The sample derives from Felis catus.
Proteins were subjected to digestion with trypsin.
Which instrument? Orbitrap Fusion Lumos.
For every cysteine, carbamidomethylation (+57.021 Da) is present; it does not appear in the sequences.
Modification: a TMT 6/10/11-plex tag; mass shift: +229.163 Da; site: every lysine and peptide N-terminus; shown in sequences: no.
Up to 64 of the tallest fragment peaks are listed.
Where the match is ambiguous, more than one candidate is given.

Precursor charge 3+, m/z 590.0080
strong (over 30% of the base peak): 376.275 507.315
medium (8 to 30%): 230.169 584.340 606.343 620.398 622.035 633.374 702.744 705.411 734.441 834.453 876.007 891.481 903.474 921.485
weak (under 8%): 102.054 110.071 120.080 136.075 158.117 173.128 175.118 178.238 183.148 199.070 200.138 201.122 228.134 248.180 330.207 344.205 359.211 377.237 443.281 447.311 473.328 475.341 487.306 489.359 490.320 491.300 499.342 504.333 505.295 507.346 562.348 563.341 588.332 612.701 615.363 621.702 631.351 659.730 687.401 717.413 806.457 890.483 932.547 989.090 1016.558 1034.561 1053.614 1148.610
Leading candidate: FQTVESINLMK - 99%
Modified residues: only the fixed ones
Molecular formula: C74[13C]8H136N16[15N]2O22S
Calculated mass: 1767.0006 Da
Error: +0.9 ppm
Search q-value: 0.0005
Protein: Platelet-activating factor acetylhydrolase (PAFAH2, A0ABI8APY9)
Organism: Felis catus
Residues the ladder does not order: none
Peak identities: 376.275 is y1, 507.315 is y2, 230.169 is cleaved tag, 903.474 is b6-18, 734.441 is y4, 921.485 is b6, 606.343 is b3, 705.411 is b4, 834.453 is b5, 620.398 is y3, 120.080 is imm(F), 588.332 is b3-18, 505.295 is b2, 102.054 is imm(E), 173.128 is internal-TV-28, 717.413 is y4-17, 1148.610 is b8, 806.457 is a5, 200.138 is internal-IN-28, 228.134 is internal-IN, 377.237 is b1, 1034.561 is b7, 201.122 is internal-TV, 1016.558 is b7-18, 359.211 is y4-17^2, 687.401 is b4-18